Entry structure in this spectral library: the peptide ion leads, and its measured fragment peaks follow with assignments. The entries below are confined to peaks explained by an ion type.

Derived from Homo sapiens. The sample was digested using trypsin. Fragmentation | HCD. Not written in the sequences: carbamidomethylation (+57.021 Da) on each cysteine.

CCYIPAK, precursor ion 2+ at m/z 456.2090
129.1022; 503 "y1-H2O+"
130.0862; 303 "y1-NH3+"
133.0428; 375 "a1+"
136.0757; 366 "imm Y"
141.1032; 65 "int. PA-CO"
147.1127; 403 "y1+"
169.0973; 126 "int. PA"
218.1507; 208 "y2+"
296.1074; 91 "int. CY-CO"
315.2022; 1000 "y3+"
321.0696; 274 "b2+"
324.1022; 73 "int. CY"
428.2873; 83 "y4+"
484.1327; 347 "b3+"
591.3464; 60 "y5+"
597.2206; 81 "b4+"
P(correct): 0.99

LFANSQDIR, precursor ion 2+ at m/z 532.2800
120.0807; 918 "imm F"
158.0926; 19 "y1-NH3+"
175.1190; 161 "y1+"
186.0877; 34 "int. AN"
191.1181; 79 "int. FA-CO"
202.0829; 15 "int. NS"
216.0996; 11 "int. SQ"
219.1128; 53 "int. FA"
233.1649; 678 "a2+"
244.0913; 13 "int. QD"
261.1600; 240 "b2+"
271.1776; 26 "y2-NH3+"
273.1197; 14 "int. ANS"
288.2032; 575 "y2+"
313.1134; 16 "int. SQD-H2O"
331.1262; 37 "int. SQD"
332.1965; 24 "b3+"
333.1572; 17 "int. FAN"
386.2055; 17 "y3-NH3+"
403.2287; 44 "y3+"
445.1684; 16 "int. NSQD"
514.2654; 24 "y4-NH3+"
601.2971; 22 "y5-NH3+"
618.3198; 171 "y5+"
715.3354; 87 "y6-NH3+"
732.3637; 338 "y6+"
785.3948; 32 "y7-H2O+"
786.3769; 125 "y7-NH3+"
803.4005; 1000 "y7+"
933.4404; 32 "y8-NH3+"
950.4683; 244 "y8+"
P(correct): 0.99